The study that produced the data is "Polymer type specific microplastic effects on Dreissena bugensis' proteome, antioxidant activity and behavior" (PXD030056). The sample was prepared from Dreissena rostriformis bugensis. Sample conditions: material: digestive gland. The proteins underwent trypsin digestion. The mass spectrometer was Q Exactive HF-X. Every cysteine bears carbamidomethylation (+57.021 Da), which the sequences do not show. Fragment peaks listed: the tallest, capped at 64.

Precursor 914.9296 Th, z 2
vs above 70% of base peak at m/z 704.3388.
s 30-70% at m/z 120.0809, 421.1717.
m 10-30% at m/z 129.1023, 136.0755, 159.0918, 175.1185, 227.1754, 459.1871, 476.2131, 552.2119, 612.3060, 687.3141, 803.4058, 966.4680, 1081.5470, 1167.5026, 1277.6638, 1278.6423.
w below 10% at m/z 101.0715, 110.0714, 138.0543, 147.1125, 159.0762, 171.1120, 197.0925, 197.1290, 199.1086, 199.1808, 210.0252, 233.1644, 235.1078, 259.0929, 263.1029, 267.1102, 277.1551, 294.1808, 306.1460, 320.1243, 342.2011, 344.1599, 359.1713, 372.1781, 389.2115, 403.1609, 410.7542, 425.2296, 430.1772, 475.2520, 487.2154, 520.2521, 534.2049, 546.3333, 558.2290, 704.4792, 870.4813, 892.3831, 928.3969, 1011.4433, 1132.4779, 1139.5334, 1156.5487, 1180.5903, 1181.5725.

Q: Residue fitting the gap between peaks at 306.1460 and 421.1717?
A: Gap 115.0257: aspartate (D), residue mass 115.0269.

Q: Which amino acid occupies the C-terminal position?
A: Lysine, written K.

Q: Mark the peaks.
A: 147.1125 is y1 | 389.2115 is y3 | 520.2521 is y4 | 704.3388 is y6 | 803.4058 is y7 | 966.4680 is y8 | 1180.5903 is y10 | 1277.6638 is y11 | 159.0762 is b2 | 306.1460 is b3 | 421.1717 is b4 | 552.2119 is b5 | 129.1023 is y1-H2O | 687.3141 is y6-NH3 | 403.1609 is b4-H2O | 534.2049 is b5-H2O | 171.1120 is internal-PT-CO | 197.1290 is internal-VP | 199.1086 is internal-PT | 235.1078 is internal-FD-CO | 263.1029 is internal-FD | 277.1551 is internal-IY | 320.1243 is internal-GFD | 430.1772 is internal-PSMN | 475.2520 is internal-PTIY | 558.2290 is internal-PSMNQ | 101.0715 is immonium Q | 120.0809 is immonium F | 136.0755 is immonium Y

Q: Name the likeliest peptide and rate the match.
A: {"TGFDMPTIYVPSMNQK": "very strong, 99%"}

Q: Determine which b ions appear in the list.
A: b2, b3, b4 and b5.